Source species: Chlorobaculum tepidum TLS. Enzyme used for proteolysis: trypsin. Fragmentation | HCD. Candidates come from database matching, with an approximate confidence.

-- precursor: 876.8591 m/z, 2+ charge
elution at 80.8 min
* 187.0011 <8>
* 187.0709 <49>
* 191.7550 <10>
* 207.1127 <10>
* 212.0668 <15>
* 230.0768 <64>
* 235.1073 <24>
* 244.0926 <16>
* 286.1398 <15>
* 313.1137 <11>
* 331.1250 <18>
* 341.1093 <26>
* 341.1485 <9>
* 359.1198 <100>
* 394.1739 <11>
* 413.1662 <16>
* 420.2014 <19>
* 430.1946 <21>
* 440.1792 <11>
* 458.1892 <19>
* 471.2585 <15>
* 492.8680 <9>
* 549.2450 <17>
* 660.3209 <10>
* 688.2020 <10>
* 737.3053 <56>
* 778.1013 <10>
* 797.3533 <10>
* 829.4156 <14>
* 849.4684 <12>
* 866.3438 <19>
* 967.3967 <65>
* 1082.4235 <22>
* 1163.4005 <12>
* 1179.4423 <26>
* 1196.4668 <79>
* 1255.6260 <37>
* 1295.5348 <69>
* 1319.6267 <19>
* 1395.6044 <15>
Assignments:
- y3, 420.2014
- y4, 549.2450
- y6, 737.3053
- y7, 866.3438
- y8, 967.3967
- y9, 1082.4235
- y10, 1196.4668
- y11, 1295.5348
- b3, 230.0768
- b4, 359.1198
- b5, 458.1892
- y10-NH3, 1179.4423
- b3-H2O, 212.0668
- b4-H2O, 341.1093
- b5-H2O, 440.1792
- a4, 331.1250
- a5, 430.1946
- internal GE, 187.0709
- internal EN, 244.0926
- internal GEV, 286.1398
Top candidate: DGGEVVNDTEGMENMR - 99%
Modifications: none | Formula: C67H109N21O30S2 | Backbone bonds with an ion: 10 of 15 | From protein: NADPH-dependent FMN reductase-like domain-containing protein (CT1300, Q8KCW0) | Protein positions: 162-177 | Precursor neutral mass: 1751.704 Da | Residues the ladder does not order: D1-G3, G11-M12, N14-R16